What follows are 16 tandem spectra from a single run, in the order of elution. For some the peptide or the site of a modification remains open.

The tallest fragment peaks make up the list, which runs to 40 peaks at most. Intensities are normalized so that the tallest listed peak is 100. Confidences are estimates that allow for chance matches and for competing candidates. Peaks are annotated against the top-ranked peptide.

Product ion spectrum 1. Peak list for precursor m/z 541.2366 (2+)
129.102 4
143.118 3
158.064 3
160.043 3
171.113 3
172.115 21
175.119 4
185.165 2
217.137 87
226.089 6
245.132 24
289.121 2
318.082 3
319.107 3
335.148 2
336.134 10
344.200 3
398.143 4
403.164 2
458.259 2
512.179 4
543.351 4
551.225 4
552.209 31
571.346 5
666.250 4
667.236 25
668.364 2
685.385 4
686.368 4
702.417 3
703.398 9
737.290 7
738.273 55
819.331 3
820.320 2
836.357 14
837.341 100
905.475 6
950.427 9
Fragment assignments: -
Interpretation: unidentified

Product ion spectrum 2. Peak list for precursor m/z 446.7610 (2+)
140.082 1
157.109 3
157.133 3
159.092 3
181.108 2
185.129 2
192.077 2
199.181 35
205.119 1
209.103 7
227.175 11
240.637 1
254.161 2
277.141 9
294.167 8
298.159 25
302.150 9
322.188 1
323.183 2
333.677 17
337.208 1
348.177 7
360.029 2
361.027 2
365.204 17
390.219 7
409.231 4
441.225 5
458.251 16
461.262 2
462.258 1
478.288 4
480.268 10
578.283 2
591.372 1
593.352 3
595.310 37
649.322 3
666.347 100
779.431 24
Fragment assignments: 302.150: y2, 458.251: y3, 595.310: y4, 298.159: y4++, 666.347: y5, 333.677: y5++, 779.431: y6, 390.219: y6++, 227.175: b2, 591.372: b5, 441.225: y3-NH3, 578.283: y4-NH3, 649.322: y5-NH3, 199.181: a2, 157.133: int LA-CO, 181.108: int AH-CO, 185.129: int LA, 209.103: int AH, 254.161: int RP, 294.167: int HR, 322.188: int LAH, 365.204: int AHR, 462.258: int AHRP, 478.288: int LAHR, 159.092: immonium W
Interpretation: LLAHRPW - 0.99
Monoisotopic mass: 891.5079 Da
Explained intensity: 87%
Residues whose order the peaks leave open: P6-W7

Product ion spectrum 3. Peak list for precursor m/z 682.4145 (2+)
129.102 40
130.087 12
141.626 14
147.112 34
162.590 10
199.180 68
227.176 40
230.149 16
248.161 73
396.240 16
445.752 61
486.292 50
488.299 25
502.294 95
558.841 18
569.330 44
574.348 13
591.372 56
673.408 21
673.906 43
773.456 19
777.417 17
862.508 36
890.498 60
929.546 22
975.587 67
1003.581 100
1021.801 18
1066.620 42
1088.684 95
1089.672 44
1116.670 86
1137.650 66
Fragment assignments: 147.112: y1, 248.161: y2, 773.456: y6, 929.546: y7, 1066.620: y8, 1137.650: y9, 569.330: y9++, 227.176: b2, 591.372: b5, 890.498: b7, 445.752: b7++, 1003.581: b8, 502.294: b8++, 1116.670: b9, 558.841: b9++, 129.102: y1-H2O, 130.087: y1-NH3, 230.149: y2-H2O, 574.348: b5-NH3, 199.180: a2, 862.508: a7, 975.587: a8, 673.408: precursor-H2O++, 673.906: precursor-NH3++
Interpretation: LLAHRPW[Oxidation]LITK - 0.55; else LLAHRP[Oxidation]WLITK - 0.20

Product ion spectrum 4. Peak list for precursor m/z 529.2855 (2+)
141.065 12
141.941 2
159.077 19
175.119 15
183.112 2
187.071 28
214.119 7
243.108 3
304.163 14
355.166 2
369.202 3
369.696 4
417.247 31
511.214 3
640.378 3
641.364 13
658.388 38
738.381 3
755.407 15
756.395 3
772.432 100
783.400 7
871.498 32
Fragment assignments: 175.119: y1, 304.163: y2, 417.247: y3, 658.388: y5, 772.432: y6, 871.498: y7, 187.071: b2, 640.378: y5-H2O, 641.364: y5-NH3, 755.407: y6-NH3, 511.214: b5-NH3, 159.077: a2, 214.119: int VN, 243.108: int NQ
Interpretation: GEVNQLLER - 0.99
Monoisotopic mass: 1056.5564 Da
Explained intensity: 89%
Residues whose order the peaks leave open: G1-E2, Q5-L6

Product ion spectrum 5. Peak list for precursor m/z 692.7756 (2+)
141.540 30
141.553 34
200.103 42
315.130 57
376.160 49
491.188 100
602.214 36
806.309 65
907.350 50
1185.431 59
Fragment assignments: 376.160: y3, 491.188: y4, 806.309: y6, 907.350: y7, 1185.431: y9, 200.103: b2, 315.130: b3, 602.214: y5-H2O
Interpretation: AQDYTWEDHGY - 0.99
Monoisotopic mass: 1383.5368 Da
Explained intensity: 88%
Protein's organism: Homo sapiens
Residues whose order the peaks leave open: A1-Q2, W6-E7, H9-Y11

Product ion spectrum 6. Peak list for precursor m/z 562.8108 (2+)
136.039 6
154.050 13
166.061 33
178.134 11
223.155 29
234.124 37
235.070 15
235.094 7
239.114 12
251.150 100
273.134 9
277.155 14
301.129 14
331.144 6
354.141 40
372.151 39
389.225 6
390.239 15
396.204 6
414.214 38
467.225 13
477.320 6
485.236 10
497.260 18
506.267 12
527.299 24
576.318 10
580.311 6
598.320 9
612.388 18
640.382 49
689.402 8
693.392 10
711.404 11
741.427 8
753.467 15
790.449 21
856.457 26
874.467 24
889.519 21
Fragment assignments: 235.094: y2, 372.151: y3, 485.236: y4, 598.320: y5, 711.404: y6, 874.467: y7, 506.267: y8++, 251.150: b2, 414.214: b3, 527.299: b4, 640.382: b5, 753.467: b6, 354.141: y3-H2O, 467.225: y4-H2O, 580.311: y5-H2O, 693.392: y6-H2O, 856.457: y7-H2O, 497.260: y8-H2O++, 396.204: b3-H2O, 223.155: a2, 612.388: a5, 239.114: int HT, 273.134: int HY-CO, 277.155: int YL, 301.129: int HY, 390.239: int YLL, 477.320: int LLLH
Interpretation: LHYLLLHTD - 0.99
Monoisotopic mass: 1123.6026 Da
Explained intensity: 75%
Protein's organism: Homo sapiens
Residues whose order the peaks leave open: T8-D9

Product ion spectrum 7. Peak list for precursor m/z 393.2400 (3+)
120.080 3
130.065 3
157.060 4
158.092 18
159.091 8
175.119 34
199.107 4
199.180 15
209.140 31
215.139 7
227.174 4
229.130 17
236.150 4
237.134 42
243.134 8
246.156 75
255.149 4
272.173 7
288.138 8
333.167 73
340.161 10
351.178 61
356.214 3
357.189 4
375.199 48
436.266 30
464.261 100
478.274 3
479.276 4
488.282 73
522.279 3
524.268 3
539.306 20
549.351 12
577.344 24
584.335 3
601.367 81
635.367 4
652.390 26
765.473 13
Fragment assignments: 175.119: y1, 246.156: y2, 375.199: y3, 488.282: y4, 601.367: y5, 237.134: b2, 351.178: b3, 464.261: b4, 577.344: b5, 158.092: y1-NH3, 229.130: y2-NH3, 357.189: y3-H2O, 584.335: y5-NH3, 333.167: b3-H2O, 209.140: a2, 436.266: a4, 549.351: a5, 199.180: int LL-CO, 215.139: int IE-CO, 227.174: int LL, 243.134: int IE
Interpretation: HVNLLLIEAR - 0.50; else HVNLLLLEAR - 0.50

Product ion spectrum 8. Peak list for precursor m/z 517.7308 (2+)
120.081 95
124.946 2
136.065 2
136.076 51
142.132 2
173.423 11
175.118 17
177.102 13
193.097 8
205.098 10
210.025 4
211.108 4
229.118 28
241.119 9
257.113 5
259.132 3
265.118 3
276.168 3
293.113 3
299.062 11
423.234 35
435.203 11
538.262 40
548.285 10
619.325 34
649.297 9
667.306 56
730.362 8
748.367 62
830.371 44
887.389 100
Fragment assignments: 175.118: y1, 276.168: y2, 423.234: y3, 538.262: y4, 667.306: y5, 830.371: y6, 887.389: y7, 205.098: b2, 649.297: y5-H2O, 177.102: a2, 265.118: int YE-CO, 293.113: int YE, 120.081: immonium F, 136.076: immonium Y
Interpretation: FGYEDFTR - 0.99
Monoisotopic mass: 1033.4505 Da
Explained intensity: 69%
Protein's organism: Homo sapiens
Residues whose order the peaks leave open: none

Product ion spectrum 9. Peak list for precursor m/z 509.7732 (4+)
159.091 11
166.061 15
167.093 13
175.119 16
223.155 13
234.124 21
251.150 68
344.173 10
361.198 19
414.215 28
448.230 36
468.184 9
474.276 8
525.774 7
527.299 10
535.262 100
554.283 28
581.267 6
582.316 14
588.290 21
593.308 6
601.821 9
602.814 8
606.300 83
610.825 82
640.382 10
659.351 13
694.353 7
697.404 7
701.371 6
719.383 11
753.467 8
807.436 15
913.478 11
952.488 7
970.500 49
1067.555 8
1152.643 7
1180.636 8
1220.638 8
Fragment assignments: 175.119: y1, 361.198: y2, 448.230: y3, 535.262: y4, 606.300: y5, 719.383: y6, 251.150: b2, 414.215: b3, 527.299: b4, 640.382: b5, 753.467: b6, 474.276: b7++, 582.316: b9++, 1220.638: b10, 610.825: b10++, 659.351: b11++, 344.173: y2-NH3, 588.290: y5-H2O, 701.371: y6-H2O, 601.821: b10-H2O++, 223.155: a2, 468.184: int H[Carbamidomethyl]TDG, 159.091: immonium W
Interpretation: LHYLLLH[Carbamidomethyl]TDGPLASSWR - 0.85
Monoisotopic mass: 2035.0639 Da
Explained intensity: 73%
Protein's organism: Homo sapiens
Residues whose order the peaks leave open: L1-H2, T8-D9

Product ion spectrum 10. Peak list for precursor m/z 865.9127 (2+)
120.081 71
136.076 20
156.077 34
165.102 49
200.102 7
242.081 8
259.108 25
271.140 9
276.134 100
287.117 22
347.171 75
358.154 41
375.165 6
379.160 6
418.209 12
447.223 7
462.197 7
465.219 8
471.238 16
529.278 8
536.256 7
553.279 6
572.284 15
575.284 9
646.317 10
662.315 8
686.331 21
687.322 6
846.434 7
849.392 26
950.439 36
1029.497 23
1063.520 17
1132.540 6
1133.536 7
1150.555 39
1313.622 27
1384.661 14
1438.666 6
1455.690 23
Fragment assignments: 156.077: y1, 287.117: y2, 358.154: y3, 471.238: y4, 572.284: y5, 686.331: y6, 849.392: y7, 950.439: y8, 1063.520: y9, 1150.555: y10, 1313.622: y11, 1384.661: y12, 1455.690: y13, 276.134: b2, 347.171: b3, 418.209: b4, 1132.540: y10-H2O, 1133.536: y10-NH3, 1438.666: y13-NH3, 259.108: b2-NH3, 200.102: int QA, 271.140: int QAA, 379.160: int TYN, 120.081: immonium F, 136.076: immonium Y
Interpretation: FQAAYSLTYNTIAMH - 0.99
Monoisotopic mass: 1729.8134 Da
Explained intensity: 80%
Protein's organism: Homo sapiens
Residues whose order the peaks leave open: F1-Q2

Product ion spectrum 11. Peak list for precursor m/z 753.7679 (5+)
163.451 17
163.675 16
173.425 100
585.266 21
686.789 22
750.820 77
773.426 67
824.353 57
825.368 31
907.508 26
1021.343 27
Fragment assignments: 907.508: y8, 773.426: y13++, 585.266: b10++, 750.820: b13++, 824.353: b14++
Interpretation: HQC[Carbamidomethyl]SYLVGSHMAEFLQTGGDPEWLLGLHRAPEK isolated at M+1 - 0.60

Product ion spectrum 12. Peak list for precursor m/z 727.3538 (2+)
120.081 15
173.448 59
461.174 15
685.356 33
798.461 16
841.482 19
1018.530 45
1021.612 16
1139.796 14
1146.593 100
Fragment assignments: 685.356: y5, 798.461: y6, 1018.530: y8, 1146.593: y10, 120.081: immonium F
Interpretation: FC[Carbamidomethyl]GAGYLVYFTR - 0.85
Monoisotopic mass: 1452.6860 Da
Explained intensity: 63%
Protein's organism: Homo sapiens
Residues whose order the peaks leave open: F1-C2, G3-A4, G5-Y6, V8-R12

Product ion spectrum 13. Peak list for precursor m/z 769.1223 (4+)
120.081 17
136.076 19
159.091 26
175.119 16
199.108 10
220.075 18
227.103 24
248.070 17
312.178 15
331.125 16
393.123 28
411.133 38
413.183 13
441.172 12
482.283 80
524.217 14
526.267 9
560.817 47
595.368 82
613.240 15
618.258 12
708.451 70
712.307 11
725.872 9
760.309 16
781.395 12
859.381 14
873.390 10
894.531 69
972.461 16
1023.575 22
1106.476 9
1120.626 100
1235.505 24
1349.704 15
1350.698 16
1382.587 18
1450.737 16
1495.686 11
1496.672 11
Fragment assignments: 175.119: y1, 312.178: y2, 482.283: y4, 595.368: y5, 708.451: y6, 894.531: y7, 1023.575: y8, 1120.626: y9, 560.817: y9++, 1349.704: y12, 1450.737: y13, 725.872: y13++, 248.070: b2, 411.133: b3, 524.217: b4, 1106.476: b10, 618.258: b11++, 1382.587: b12, 781.395: y14-NH3++, 393.123: b3-H2O, 220.075: a2, 199.108: int PE-CO, 227.103: int PE, 331.125: int TGGD, 413.183: int PEW, 526.267: int PEWL, 120.081: immonium F, 136.076: immonium Y, 159.091: immonium W, 1350.698: y12 13C
Interpretation: C[Carbamidomethyl]SYLVGSHMAEFLQTGGDPEWLLGLHR - 0.99
Monoisotopic mass: 3072.4586 Da
Explained intensity: 86%
Protein's organism: Homo sapiens
Residues whose order the peaks leave open: C1-S2, V5-A10, L13-Q14, G16-D18, G24-L25

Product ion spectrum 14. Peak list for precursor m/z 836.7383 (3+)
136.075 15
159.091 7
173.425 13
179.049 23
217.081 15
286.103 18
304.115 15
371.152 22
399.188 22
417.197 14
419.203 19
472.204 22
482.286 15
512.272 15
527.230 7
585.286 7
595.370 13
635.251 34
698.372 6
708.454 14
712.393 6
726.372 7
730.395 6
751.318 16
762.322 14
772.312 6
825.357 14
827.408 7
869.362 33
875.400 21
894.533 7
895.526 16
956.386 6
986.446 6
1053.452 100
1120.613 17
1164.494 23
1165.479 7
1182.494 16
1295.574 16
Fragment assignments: 179.049: y1, 635.251: y5, 772.312: y6, 869.362: y7, 956.386: y8, 1053.452: y9, 527.230: y9++, 1182.494: y10, 1295.574: y11, 217.081: b2, 304.115: b3, 417.197: b4, 730.395: b7, 1164.494: y10-H2O, 286.103: b3-H2O, 399.188: b4-H2O, 512.272: b5-H2O, 712.393: b7-H2O, 419.203: int PSPH
Interpretation: SESLLVTPSADILEPSPHPDMLC[Carbamidomethyl] - 0.99
Monoisotopic mass: 2507.1924 Da
Explained intensity: 60%
Protein's organism: Homo sapiens
Residues whose order the peaks leave open: S1-E2, L5-T7, P8-I12, P19-L22

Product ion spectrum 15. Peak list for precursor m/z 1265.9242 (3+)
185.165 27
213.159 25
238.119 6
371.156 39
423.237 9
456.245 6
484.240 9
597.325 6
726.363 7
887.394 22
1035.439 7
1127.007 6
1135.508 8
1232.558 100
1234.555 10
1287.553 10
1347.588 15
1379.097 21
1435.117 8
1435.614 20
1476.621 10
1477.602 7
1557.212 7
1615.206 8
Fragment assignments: 423.237: y3, 887.394: y7, 1135.508: y9, 1232.558: y10, 1347.588: y11, 1476.621: y12, 1379.097: y23++, 213.159: b2, 1435.117: y24-NH3++, 185.165: a2, 371.156: int PSAD, 484.240: int PSADI, 597.325: int PSADIL, 1435.614: y24-NH3++ 13C
Interpretation: LVTPSADILEPSPHPDMLC[Carbamidomethyl]FVEDPTFGYEDFTR - 0.90
Monoisotopic mass: 3794.7484 Da
Explained intensity: 81%
Protein's organism: Homo sapiens
Residues whose order the peaks leave open: L1-V2, T3-E10, P11-V21, T25-F26, G27-D30, F31-R33

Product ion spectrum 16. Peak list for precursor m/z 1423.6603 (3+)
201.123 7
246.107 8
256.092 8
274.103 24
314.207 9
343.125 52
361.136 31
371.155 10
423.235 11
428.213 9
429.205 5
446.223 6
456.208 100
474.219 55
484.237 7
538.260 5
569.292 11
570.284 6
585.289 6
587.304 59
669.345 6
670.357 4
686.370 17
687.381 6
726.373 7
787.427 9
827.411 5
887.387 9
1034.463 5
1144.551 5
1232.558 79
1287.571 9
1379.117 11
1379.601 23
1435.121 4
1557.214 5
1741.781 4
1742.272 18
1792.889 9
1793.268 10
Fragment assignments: 423.235: y3, 538.260: y4, 887.387: y7, 1034.463: y8, 1232.558: y10, 1379.117: y23++, 1741.781: y30++, 274.103: b2, 361.136: b3, 474.219: b4, 587.304: b5, 686.370: b6, 787.427: b7, 1435.121: y24-NH3++, 256.092: b2-H2O, 343.125: b3-H2O, 456.208: b4-H2O, 569.292: b5-H2O, 246.107: a2, 446.223: a4, 201.123: int SL, 314.207: int SLL, 371.155: int PSAD, 484.237: int PSADI
Interpretation: [Carbamidomethyl]-SESLLVTPSADILEPSPHPDMLC[Carbamidomethyl]FVEDPTFGYEDFTR - 0.40

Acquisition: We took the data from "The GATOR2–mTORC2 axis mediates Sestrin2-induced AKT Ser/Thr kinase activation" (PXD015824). In terms of species, the sample is from Homo sapiens. The sample: strain: HepG2; material: cell lysate; extract: anti-Flag pull-down; time: 24 h after adenovirus. Proteins were cut into peptides with trypsin. Fragment spectra were generated by HCD and measured on Orbitrap Fusion.